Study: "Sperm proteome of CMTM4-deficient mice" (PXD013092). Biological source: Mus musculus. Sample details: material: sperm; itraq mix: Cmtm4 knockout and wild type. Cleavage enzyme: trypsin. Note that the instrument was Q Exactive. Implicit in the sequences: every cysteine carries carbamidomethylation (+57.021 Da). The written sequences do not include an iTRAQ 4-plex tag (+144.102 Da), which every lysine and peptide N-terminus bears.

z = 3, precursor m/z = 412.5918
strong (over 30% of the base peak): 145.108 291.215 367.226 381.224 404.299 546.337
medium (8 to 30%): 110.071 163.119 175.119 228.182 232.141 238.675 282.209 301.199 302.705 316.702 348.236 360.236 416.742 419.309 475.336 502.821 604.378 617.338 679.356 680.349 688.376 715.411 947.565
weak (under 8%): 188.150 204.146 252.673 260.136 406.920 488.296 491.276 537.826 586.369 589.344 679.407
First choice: SKQEALK, probability 99%
Theoretical neutral mass: 1234.7611 Da
Mass error: -6.0 ppm
Matched intensity: 49%
Order not shown by the fragments: none
Fragment assignments: 291.215 (y1); 145.108 (intact tag); 381.224 (b4²⁺); 404.299 (y2); 475.336 (y3); 316.702 (b3²⁺); 416.742 (b5²⁺); 715.411 (y5-NH3); 604.378 (y4); 232.141 (b1); 502.821 (y6²⁺); 252.673 (b2²⁺); 204.146 (a1); 406.920 (prec-NH3³⁺); 586.369 (y4-H2O)